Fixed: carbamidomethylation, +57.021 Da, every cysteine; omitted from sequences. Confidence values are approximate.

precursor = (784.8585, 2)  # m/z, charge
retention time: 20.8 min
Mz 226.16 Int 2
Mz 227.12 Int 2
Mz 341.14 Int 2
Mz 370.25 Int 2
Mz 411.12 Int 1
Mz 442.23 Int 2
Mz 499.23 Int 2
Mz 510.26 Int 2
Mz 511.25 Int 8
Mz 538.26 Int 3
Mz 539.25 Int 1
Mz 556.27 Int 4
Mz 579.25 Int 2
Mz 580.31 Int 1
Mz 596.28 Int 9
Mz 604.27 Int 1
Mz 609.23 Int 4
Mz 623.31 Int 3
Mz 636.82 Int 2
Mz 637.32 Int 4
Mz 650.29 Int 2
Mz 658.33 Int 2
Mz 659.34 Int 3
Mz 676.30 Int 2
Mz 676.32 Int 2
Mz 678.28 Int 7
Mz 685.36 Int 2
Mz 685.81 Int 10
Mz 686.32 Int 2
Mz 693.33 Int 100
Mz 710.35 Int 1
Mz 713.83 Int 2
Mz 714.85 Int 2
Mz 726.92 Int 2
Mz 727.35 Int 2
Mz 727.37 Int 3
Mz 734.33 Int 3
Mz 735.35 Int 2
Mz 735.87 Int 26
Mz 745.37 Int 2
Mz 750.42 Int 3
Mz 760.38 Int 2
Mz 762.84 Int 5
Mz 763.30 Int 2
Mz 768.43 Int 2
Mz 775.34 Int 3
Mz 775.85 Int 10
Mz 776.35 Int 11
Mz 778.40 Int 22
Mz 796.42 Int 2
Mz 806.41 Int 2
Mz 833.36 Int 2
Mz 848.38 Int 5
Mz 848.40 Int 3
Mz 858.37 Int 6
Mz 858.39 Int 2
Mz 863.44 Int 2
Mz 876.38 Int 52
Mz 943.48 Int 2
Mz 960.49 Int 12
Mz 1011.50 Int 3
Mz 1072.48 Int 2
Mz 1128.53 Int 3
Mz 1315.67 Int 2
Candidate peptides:
1) TPKDS[+79.9663]PGIPPSANAH | high, 99%
Modifications: phosphorylation on S5 | Theoretical neutral mass: 1567.7032 Da | Mass error: -0.5 ppm | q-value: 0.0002 | From protein: Ribosomal protein S6 kinase alpha-3 (RPS6KA3, P51812) | Location: 365-379 | Protein's organism: Homo sapiens | Termini: one end was not made by the enzyme | Order not shown by the fragments: K3-D4, S11-N13, A14-H15
Peak identities: y2 (227.12), y5 (499.23), y6 (596.28), y7 (693.33), y8 (806.41), y9 (863.44), y10 (960.49), y13^2+ (685.81), y14^2+ (734.33), b4 (442.23), b5 (609.23), b7 (763.30), b8 (876.38), y6-NH3 (579.25), y7-NH3 (676.30), y10-NH3 (943.48), y13-H3PO4^2+ (636.82), y14-H3PO4^2+ (685.36), b5-H3PO4 (511.25), b8-H3PO4 (778.40), b8-H2O (858.37), b14-H3PO4 (1315.67), b14-H3PO4^2+ (658.33), a8 (848.38), precursor-H3PO4^2+ (735.87), precursor-H2O^2+ (775.85), precursor-NH3^2+ (776.35), internal-PK (226.16), internal-PPSANA (538.26)

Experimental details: The specimen is from Homo sapiens. The proteins were cleaved with trypsin. Spectrometer: autoflex.